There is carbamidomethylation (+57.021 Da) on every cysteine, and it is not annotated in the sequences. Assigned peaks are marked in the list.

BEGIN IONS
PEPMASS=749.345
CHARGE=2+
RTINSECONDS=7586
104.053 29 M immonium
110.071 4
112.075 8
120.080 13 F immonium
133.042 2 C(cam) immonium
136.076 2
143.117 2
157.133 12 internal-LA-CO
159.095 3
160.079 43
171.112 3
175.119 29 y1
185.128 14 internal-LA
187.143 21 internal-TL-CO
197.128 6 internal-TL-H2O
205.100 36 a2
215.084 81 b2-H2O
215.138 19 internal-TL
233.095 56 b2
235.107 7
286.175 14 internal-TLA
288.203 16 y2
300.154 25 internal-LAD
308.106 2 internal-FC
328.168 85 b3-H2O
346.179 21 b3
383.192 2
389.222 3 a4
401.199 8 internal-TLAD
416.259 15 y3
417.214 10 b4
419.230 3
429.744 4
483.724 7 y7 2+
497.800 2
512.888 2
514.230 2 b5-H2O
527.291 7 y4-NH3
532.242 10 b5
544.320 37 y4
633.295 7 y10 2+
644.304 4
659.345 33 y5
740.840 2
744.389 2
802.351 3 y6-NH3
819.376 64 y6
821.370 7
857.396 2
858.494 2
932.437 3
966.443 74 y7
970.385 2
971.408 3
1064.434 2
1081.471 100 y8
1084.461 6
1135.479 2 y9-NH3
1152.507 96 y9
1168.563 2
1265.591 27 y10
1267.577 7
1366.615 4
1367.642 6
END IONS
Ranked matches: {"MTLADFCDQQLR": "confident"}
Chemical formula: C62H100N18O21S2; Explained intensity: 87%; Taxon: Homo sapiens; Neutral mass: 1496.675 Da; Residues the ladder does not order: M1-T2

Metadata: The material is from Homo sapiens. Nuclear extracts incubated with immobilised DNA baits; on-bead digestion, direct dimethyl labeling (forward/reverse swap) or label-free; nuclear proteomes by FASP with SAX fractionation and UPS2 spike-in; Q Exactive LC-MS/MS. Recorded for this sample: strain: K562; treatment: none (nuclear proteome); extract: nuclear extract, FASP digest; method: label-free, SAX fractionation; fraction: SAX pH 6. Fragmentation = HCD.